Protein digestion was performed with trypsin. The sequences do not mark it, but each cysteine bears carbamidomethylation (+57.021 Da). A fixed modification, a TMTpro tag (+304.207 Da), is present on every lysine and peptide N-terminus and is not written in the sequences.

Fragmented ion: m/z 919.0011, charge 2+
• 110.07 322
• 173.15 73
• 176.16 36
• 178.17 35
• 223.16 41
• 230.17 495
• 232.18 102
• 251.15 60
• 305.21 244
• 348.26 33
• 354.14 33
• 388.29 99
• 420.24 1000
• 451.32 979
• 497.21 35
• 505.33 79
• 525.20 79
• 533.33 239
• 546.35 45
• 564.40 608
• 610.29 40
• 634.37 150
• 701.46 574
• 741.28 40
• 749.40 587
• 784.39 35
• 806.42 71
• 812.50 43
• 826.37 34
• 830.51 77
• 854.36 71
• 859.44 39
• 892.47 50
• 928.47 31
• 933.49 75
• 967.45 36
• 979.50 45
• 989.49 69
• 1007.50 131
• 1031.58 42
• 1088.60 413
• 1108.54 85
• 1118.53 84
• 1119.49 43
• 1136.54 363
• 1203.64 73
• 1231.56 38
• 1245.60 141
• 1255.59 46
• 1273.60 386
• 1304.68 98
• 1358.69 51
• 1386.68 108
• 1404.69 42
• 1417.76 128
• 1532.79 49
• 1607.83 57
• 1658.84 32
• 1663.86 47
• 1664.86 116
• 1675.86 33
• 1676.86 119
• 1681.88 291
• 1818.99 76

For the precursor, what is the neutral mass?
Taking the proton mass 1.00728 off the m/z and then multiplying by 2 gives 1835.988 Da.

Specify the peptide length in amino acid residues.
Residue count: 11.

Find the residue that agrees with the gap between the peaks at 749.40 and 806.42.
The difference is 57.02, which corresponds to glycine (G), residue mass 57.02.

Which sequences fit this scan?
DITDGNSEHLK [99%]

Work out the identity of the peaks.
110.07: imm H
223.16: internal-HL-CO
251.15: internal-HL
305.21: intact tag
354.14: internal-SEH
420.24: b1
451.32: y1
505.33: a2
533.33: b2
564.40: y2
634.37: b3
701.46: y3
749.40: b4
806.42: b5
812.50: y4-H2O
830.51: y4
979.50: a7
989.49: b7-H2O
1007.50: b7
1031.58: y6
1088.60: y7
1108.54: a8
1118.53: b8-H2O
1136.54: b8
1203.64: y8
1245.60: a9
1255.59: b9-H2O
1273.60: b9
1304.68: y9
1358.69: a10
1386.68: b10
1417.76: y10

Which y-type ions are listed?
y1, y2, y3, y4, y6, y7, y8, y9 and y10.

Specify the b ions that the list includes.
b1, b2, b3, b4, b5, b7, b8, b9 and b10.

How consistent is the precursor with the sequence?
Calculation gives m/z 919.0010, hence an error of +0.1 ppm.